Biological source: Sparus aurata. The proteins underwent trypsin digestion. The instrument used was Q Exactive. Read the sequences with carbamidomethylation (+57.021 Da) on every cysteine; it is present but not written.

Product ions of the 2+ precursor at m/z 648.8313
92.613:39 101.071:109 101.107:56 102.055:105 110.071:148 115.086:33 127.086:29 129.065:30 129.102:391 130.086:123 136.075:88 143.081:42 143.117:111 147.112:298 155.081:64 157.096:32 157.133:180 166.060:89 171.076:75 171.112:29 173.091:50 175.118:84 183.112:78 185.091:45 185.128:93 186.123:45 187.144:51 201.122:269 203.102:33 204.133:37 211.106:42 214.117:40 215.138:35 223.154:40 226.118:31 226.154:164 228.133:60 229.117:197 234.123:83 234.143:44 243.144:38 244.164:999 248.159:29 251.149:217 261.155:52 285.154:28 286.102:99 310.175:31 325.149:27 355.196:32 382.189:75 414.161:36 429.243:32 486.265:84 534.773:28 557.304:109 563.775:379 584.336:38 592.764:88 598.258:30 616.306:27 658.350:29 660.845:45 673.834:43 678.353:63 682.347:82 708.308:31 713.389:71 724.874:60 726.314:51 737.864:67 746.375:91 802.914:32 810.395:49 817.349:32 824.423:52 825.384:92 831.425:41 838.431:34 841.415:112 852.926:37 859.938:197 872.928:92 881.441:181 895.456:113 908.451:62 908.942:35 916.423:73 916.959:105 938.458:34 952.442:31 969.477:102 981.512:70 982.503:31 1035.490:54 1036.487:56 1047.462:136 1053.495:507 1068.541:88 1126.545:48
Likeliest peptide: EVVQYYRDPK
Confidence: almost certain, 99%
PTMs: none
Formula: C59H89N15O18
Calculated mass: 1295.6510 Da
Error: -2.3 ppm
Matched intensity: 43%
Bonds covered: 6 of 9
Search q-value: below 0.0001
Protein match: Envoplakin-like (LOC115575925, A0A671U1Y1)
Position in protein: 941-950
Organism: Sparus aurata
Stretches of unproven order: E1-V2, Y6-D8
Explained peaks: 147.112 -> y1, 244.164 -> y2, 678.353 -> y5, 841.415 -> y6, 969.477 -> y7, 1068.541 -> y8, 534.773 -> y8²⁺, 229.117 -> b2, 1053.495 -> b8, 129.102 -> y1-H2O, 130.086 -> y1-NH3, 226.154 -> y2-H2O, 952.442 -> y7-NH3, 211.106 -> b2-H2O, 310.175 -> b3-H2O, 1035.490 -> b8-H2O, 102.055 -> a1, 201.122 -> a2, 598.258 -> YYRD internal, 101.071 -> imm(Q), 101.107 -> imm(K), 136.075 -> imm(Y), 1036.487 -> b8-H2O 13C